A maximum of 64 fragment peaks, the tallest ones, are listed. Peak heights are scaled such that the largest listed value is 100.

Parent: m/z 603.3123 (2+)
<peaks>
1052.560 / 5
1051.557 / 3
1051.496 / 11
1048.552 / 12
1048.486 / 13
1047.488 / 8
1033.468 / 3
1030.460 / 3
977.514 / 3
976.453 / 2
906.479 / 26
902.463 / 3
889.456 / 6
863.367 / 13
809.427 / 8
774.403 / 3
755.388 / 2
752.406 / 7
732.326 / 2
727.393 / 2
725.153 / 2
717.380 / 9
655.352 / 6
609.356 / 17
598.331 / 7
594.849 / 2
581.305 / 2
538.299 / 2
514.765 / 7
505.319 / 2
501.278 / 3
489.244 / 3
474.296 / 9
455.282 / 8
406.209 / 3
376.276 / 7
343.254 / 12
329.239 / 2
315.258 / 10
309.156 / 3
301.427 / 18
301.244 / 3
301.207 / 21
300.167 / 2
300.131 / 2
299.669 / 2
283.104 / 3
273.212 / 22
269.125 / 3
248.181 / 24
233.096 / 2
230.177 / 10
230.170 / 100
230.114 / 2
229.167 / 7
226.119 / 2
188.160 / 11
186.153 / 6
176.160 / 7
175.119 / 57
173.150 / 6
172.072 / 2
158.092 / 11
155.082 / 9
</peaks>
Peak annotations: y1-NH3 at 158.092; y1 at 175.119; whole tag at 230.170; internal NGQ at 300.131; a1 at 315.258; b1 at 343.254; b2 at 474.296; y4 at 489.244; b4 at 717.380; y6 at 732.326; b5 at 774.403; y7 at 863.367; b6 at 902.463
First choice: [+229.1629]-IMENGQER, 98%
Modified residues: a TMT 6/10/11-plex tag on the N-terminus; Monoisotopic mass: 1204.6073 Da; Mass error: +2.3 ppm; Intensity explained: 40%; Cleavages seen: 6 of 7; Precursor neutral mass: 1204.610 Da; Residues the ladder does not order: E3-N4
Looks chimeric with: [+229.1629]-APGPGPPSAAR, 2+, precursor 603.84. Ions: b3 at 455.282; y5 at 501.278; y6 at 598.331; b5 at 609.356; y7 at 655.352; y8 at 752.406; y9 at 809.427; y10 at 906.479

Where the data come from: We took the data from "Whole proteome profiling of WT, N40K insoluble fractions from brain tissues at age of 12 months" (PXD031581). The sample is from Mus musculus. The digest was prepared with trypsin. Fragmentation was carried out by HCD, with Q Exactive HF as the instrument.